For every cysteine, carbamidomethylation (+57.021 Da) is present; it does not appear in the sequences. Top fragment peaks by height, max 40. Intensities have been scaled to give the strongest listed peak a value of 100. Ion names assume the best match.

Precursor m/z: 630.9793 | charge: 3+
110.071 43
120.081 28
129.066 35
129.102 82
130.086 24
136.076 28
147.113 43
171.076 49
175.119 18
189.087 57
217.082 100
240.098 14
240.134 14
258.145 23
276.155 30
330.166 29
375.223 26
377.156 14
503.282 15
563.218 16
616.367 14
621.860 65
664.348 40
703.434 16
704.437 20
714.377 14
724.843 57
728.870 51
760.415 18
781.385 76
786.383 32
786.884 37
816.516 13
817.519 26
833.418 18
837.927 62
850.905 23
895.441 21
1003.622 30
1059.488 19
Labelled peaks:
- y1 +K, 147.113
- y2 +E, 276.155
- y3 +V, 375.223
- y4 +Q, 503.282
- y5 +I, 616.367
- y7 +GC, 833.418
- y12(2+), 724.843
- y13(2+) +L, 781.385
- y14(2+) +L, 837.927
- y15(2+) +D, 895.441
- b2 +TD, 217.082
- b3 +L, 330.166
- y1-H2O, 129.102
- y1-NH3, 130.086
- y2-H2O, 258.145
- a2, 189.087
Call: TDLLSREDQGCIQVEK
Probability: 0.99
Modifications: only the fixed ones; Bonds covered: 10 of 15; Measured neutral mass: 1889.916 Da

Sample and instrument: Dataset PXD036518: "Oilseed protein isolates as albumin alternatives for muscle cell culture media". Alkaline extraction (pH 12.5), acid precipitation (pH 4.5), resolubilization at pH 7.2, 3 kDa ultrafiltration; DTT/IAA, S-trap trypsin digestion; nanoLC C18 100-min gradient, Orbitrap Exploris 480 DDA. Conditions of this sample: organism: Glycine max; material: soybean protein isolate; extract: alkaline extraction, acid precipitation, soluble at pH 7.2, ultrafiltration 3 kDa. Digested with trypsin. Fragmentation: HCD; instrument: Orbitrap Exploris 480.